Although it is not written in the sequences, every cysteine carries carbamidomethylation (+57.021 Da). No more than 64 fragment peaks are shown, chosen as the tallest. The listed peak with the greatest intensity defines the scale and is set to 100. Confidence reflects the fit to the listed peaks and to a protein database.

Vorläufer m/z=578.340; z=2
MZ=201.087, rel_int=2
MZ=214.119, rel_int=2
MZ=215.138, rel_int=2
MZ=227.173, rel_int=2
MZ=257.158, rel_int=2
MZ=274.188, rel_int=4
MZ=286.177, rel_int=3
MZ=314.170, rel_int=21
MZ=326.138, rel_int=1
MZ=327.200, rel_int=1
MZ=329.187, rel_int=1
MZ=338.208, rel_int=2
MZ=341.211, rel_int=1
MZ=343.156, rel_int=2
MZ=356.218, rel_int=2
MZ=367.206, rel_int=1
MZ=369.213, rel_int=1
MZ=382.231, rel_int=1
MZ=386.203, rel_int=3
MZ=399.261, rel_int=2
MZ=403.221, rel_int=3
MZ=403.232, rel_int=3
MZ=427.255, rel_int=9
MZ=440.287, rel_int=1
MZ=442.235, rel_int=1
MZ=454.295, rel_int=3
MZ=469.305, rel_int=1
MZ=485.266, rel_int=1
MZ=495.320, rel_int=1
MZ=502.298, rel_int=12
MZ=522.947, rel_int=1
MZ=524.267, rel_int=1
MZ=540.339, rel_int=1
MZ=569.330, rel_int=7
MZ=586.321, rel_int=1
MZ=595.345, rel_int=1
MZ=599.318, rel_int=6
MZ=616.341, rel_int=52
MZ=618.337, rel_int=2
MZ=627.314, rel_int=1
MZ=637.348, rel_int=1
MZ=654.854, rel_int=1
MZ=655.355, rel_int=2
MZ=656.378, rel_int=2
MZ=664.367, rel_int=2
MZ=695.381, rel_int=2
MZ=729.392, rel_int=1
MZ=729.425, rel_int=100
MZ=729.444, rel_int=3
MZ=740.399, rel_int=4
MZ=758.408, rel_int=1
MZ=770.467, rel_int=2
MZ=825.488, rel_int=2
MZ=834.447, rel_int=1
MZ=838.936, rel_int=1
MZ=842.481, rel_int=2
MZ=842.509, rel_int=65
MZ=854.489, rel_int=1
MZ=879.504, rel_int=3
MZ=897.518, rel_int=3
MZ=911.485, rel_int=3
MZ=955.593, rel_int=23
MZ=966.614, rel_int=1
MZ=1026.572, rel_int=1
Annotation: 274.188 y2 +VR, 403.232 y3 +E, 502.298 y4 +V, 616.341 y5 +N, 729.425 y6 +L, 842.509 y7 +I, 955.593 y8 +I, 201.087 b2 +AE, 314.170 b3 +I, 427.255 b4 +I, 540.339 b5 +L, 257.158 y2-NH3, 386.203 y3-NH3, 599.318 y5-NH3, 825.488 y7-NH3, 286.177 a3, 399.261 a4, 569.330 parent-H2O^2, 214.119 internal NV, 227.173 internal II, 327.200 internal LNV, 338.208 internal EII-H2O, 356.218 internal EII, 440.287 internal ILNV, 469.305 internal EIIL
Best match: AEIILNVEVR
How sure: 99%
Mods: none
Bond coverage: 7 of 9
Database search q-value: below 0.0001
Order not fixed by the main ion series: A1-E2, V9-R10

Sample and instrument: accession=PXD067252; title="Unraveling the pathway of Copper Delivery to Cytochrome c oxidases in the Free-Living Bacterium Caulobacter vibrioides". The sample under study is from Caulobacter vibrioides NA1000. Conditions of this sample: strain: NA1000; material: whole cells. Enzyme: trypsin. Acquisition instrument: timsTOF Pro.